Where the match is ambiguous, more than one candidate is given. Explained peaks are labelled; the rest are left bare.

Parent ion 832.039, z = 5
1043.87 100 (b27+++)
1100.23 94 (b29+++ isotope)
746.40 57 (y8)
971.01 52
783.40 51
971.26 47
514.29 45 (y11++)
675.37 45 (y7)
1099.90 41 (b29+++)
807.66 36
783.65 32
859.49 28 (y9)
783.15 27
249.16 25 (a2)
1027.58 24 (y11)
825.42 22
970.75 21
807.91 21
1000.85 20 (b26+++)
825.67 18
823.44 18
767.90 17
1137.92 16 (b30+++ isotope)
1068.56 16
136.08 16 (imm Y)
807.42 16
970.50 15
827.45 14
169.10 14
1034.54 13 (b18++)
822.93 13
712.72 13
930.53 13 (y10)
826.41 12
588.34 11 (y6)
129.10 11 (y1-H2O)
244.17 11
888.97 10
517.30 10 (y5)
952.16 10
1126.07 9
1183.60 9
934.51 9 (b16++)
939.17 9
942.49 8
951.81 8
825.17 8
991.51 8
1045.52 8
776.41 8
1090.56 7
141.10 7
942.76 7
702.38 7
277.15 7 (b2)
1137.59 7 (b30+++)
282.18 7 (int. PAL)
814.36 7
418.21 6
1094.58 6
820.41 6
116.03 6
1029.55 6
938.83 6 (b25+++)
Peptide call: YINAETRIPQPVIRTDAEAPHRPSTWEPALASAAEAVK
Match confidence: 90%
Calculated mass: 4155.1501 Da | Explained intensity: 48% | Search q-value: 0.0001 | Organism: Akkermansia muciniphila | Measured neutral mass: 4155.159 Da | Order taken from the database: Y1-I2, N3-D16, A17-E18, A19-T25, A34-K38

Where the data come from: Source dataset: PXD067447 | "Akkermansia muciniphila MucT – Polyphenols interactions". The sample was taken from Akkermansia muciniphila ATCC BAA-835. Experimental condition: strain: MucT (ATCC BAA-835); material: cells; medium: basal medium; treatment: vehicle control; time: 12 h. Enzymatic digestion was performed using trypsin. Spectra were recorded on Orbitrap Exploris 480 using HCD fragmentation.